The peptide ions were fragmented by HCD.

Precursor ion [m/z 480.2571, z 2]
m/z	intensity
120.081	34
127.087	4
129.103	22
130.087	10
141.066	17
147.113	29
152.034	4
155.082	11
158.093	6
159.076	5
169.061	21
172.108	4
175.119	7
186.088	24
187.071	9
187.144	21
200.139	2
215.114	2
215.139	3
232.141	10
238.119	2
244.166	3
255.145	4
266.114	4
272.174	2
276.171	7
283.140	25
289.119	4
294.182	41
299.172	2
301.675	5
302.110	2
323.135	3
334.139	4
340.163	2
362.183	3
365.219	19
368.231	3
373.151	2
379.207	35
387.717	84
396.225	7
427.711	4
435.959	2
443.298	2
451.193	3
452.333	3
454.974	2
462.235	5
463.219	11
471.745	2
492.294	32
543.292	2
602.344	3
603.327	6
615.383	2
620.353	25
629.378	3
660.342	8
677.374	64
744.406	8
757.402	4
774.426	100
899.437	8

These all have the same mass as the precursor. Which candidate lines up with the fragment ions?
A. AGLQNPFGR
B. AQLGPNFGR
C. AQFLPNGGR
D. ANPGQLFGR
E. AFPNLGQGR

Option D.

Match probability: 0.99
Ion assignments: imm. F (120.08) | internal-PG-CO (127.09) | internal-PG (155.08) | a2 (158.09) | b2-NH3 (169.06) | y1 (175.12) | b2 (186.09) | y2-NH3 (215.11) | y2 (232.14) | a3 (255.15) | b3-NH3 (266.11) | b3 (283.14) | internal-GQL (299.17) | b4-NH3 (323.14) | b4 (340.16) | y3-NH3 (362.18) | y3 (379.21) | y7²⁺ (387.72) | internal-PGQL (396.23) | b5-NH3 (451.19) | p-NH3²⁺ (471.75) | y4 (492.29) | internal-PGQLF (543.29) | y5-NH3 (603.33) | y5 (620.35) | y6-NH3 (660.34) | y6 (677.37) | y7-NH3 (757.40) | y7 (774.43)